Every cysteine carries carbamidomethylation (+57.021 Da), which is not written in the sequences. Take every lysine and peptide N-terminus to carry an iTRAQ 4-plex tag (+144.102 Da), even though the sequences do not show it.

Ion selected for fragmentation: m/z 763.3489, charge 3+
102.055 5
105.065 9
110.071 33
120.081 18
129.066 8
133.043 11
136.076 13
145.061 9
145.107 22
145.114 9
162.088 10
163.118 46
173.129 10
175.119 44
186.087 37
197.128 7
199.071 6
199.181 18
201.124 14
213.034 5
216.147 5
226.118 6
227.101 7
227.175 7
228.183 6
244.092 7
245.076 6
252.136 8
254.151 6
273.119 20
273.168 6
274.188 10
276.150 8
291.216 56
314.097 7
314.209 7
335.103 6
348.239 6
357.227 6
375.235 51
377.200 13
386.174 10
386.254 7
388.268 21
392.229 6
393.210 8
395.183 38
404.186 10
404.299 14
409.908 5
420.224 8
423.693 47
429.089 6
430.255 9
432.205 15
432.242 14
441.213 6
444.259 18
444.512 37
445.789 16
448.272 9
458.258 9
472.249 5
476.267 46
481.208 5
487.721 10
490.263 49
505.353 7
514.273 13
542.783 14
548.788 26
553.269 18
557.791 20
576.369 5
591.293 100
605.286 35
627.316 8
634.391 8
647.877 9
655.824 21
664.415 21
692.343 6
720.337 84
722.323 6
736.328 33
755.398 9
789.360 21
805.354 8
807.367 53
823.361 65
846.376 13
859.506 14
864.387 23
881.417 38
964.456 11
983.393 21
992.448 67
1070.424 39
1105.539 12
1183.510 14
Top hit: MTVDESGQLISCSMDDTVR
ID confidence: confident, 99%
Chemical formula: C88[13C]3H154N25[15N]O36S3; Precursor error: -0.2 ppm; From protein: WD repeat-containing protein 1 (WDR1, O75083); Protein positions: 371-389
What each peak is:
- 102.06: imm E
- 133.04: imm C(cam)
- 145.06: int(SG)
- 173.13: int(TV-28)
- 175.12: y1
- 186.09: int(GQ)
- 199.18: int(LI-28)
- 201.12: int(TV)
- 227.18: int(LI)
- 245.08: int(DE)
- 273.12: int(SGQ)
- 274.19: y2
- 276.15: b1
- 314.21: int(LIS)
- 335.10: int(SCS)
- 357.23: y3-18
- 375.24: y3
- 377.20: b2
- 448.27: a3
- 458.26: b3-18
- 472.25: y4-18
- 476.27: b3
- 490.26: y4
- 591.29: b4
- 605.29: y5
- 692.34: a5
- 720.34: b5
- 736.33: y6
- 789.36: b6-18
- 805.35: y7-18
- 807.37: b6
- 823.36: y7
- 846.38: b7-18
- 864.39: b7
- 964.46: a8
- 983.39: y8
- 992.45: b8
- 1070.42: y9
- 1105.54: b9
- 1183.51: y10

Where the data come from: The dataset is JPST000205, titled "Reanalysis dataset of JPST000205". Organism: Homo sapiens. The peptides come from proteins digested with trypsin. What were the spectra measured on? LTQ Orbitrap Velos.